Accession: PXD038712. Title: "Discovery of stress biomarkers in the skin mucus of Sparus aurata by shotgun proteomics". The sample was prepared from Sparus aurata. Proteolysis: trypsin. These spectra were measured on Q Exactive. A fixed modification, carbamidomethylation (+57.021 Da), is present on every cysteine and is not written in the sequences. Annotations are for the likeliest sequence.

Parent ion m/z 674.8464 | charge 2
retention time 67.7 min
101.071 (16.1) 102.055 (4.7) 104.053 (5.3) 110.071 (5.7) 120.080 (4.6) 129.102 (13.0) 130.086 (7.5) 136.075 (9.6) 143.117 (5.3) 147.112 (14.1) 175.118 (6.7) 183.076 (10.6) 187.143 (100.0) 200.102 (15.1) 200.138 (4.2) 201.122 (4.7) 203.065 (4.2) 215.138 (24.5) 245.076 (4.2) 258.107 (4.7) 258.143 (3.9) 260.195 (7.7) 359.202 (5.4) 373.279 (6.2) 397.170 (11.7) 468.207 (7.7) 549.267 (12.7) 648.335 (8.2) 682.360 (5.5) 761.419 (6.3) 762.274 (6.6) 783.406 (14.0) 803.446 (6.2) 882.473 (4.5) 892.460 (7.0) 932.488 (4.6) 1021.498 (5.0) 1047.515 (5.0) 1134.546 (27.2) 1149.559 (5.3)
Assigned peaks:
  187.143 a2
  1134.546 y10
  215.138 b2
  147.112 y1
  129.102 y1-H2O
  260.195 y2
  130.086 y1-NH3
  373.279 y3
  803.446 y7
  1047.515 y9
  201.122 int. LS
  102.055 imm. E
  932.488 y8
  203.065 int. SD
  245.076 int. DE
Interpretation: TLSDESDEVILK
Assignment confidence: confident, 99%
Alternatives: none
Mods: none
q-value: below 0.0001
Taxon: Sparus aurata